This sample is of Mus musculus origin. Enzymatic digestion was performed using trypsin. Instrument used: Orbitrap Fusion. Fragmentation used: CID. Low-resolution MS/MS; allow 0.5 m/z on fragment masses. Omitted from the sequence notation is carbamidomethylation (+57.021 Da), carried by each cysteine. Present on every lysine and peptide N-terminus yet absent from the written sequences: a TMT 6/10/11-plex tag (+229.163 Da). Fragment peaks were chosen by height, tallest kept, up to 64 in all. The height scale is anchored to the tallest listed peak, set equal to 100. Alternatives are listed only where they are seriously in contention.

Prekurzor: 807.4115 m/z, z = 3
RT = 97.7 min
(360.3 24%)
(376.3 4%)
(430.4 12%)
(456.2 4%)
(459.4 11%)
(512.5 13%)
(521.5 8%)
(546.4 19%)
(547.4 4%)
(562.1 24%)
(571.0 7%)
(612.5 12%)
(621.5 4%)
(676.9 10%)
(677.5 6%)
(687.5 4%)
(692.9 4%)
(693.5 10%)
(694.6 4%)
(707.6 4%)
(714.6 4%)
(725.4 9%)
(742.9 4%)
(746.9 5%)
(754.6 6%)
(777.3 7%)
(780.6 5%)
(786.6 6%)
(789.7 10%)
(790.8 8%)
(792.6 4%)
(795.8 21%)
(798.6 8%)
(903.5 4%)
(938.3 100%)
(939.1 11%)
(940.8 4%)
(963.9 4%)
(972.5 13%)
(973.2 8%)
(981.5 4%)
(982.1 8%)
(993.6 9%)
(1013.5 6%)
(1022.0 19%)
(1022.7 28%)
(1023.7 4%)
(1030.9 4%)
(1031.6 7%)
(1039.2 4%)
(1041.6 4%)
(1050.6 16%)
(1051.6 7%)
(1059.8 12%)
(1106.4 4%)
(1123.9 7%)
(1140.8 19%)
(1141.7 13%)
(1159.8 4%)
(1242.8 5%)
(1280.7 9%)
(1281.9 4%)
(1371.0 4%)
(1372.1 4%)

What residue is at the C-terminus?
Arginine, written R.

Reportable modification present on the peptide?
No, nothing to report.

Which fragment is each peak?
- y3, 360.3
- b2, 430.4
- y4, 459.4
- b9^2, 521.5
- y5, 546.4
- y5+i, 547.4
- b11-18^2, 612.5
- b11^2, 621.5
- b12-18^2, 676.9
- y6, 693.5
- y6+i, 694.6
- b13^2, 714.6
- b6, 754.6
- b15-18^2, 798.6
- b17^2, 938.3
- y9, 993.6
- b19-18^2, 1022.0
- b9, 1041.6
- y10, 1050.6
- y10+i, 1051.6
- b20^2, 1059.8
- b10, 1140.8
- b10+i, 1141.7
- y12, 1280.7
- y12+i, 1281.9
- b12, 1371.0
- b12+i, 1372.1

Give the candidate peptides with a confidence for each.
- SLPGGLDATVTEGGENFSVGQR (0.99)